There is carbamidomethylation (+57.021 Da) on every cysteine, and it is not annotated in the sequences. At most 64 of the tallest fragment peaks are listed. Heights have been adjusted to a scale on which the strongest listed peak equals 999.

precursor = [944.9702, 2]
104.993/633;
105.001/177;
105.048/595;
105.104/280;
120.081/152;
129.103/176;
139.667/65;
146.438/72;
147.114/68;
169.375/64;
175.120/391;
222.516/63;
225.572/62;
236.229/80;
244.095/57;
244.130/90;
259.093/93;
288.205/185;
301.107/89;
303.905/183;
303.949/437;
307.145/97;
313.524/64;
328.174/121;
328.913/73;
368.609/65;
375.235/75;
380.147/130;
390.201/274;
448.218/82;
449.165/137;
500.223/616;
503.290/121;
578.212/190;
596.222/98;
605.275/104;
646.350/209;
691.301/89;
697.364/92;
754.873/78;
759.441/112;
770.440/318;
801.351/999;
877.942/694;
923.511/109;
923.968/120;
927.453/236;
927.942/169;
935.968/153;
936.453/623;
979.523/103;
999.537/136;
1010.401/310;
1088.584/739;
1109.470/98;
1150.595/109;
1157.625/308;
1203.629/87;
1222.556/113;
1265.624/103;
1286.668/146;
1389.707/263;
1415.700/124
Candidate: GNRGDSVDQCALIQSIR [secure, 99%]
Calculated mass: 1887.9221 Da; Share of listed intensity explained: 34%; Bond coverage: 8 of 16; Protein match: Collagen alpha-3(VI) chain (Col6a3, E9PWQ3); Order not fixed by the main ion series: G1-R3, G4-D5, S6-V7, Q9-I13
Peak assignments: y1 = 175.120; y2 = 288.205; y3 = 375.235; y4 = 503.290; y9 = 1088.584; y10 = 1203.629; y12 = 1389.707; b3 = 328.174; b5 = 500.223; b8 = 801.351; parent-H2O(2+) = 935.968; parent-NH3(2+) = 936.453

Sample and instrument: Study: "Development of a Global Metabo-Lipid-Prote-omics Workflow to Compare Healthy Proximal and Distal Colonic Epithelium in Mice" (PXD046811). Sample origin: Mus musculus. The sample: genotype: wild type; health: healthy. The enzyme used for digestion was trypsin. Data were collected with HCD fragmentation on Q Exactive HF-X.